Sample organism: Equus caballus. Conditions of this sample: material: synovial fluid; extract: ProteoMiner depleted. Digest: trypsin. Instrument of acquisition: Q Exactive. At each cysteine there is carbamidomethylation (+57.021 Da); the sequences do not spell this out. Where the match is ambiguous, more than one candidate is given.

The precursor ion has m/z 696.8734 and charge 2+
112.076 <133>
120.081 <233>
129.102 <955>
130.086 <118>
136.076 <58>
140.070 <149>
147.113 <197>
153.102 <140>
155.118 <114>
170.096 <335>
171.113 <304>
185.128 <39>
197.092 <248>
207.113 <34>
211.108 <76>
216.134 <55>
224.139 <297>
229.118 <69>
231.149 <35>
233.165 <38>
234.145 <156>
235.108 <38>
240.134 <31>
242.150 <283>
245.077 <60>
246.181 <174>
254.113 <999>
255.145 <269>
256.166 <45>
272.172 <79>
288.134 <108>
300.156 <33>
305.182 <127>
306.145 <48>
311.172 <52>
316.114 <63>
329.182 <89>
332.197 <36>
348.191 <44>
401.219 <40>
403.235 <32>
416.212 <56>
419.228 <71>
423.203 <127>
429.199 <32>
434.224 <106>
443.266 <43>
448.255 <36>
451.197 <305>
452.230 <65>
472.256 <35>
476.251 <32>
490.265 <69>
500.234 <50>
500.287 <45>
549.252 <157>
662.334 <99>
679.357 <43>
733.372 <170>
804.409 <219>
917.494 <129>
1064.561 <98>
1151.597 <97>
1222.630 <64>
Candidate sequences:
1. KSM(ox)LLAAQQVCK [90%]
PTMs: oxidation on M3
Theoretical neutral mass: 1391.7265 Da
Precursor error: +4.1 ppm
From protein: Transcription factor AP-2 gamma (TFAP2C, A0A3Q2IAY0)
Organism: Equus caballus
Fragment matches:
m/z 129.102: y1-18
m/z 130.086: y1-17
m/z 147.113: y1
m/z 216.134: b2
m/z 662.334: y5
m/z 733.372: y6
m/z 804.409: y7
m/z 917.494: y8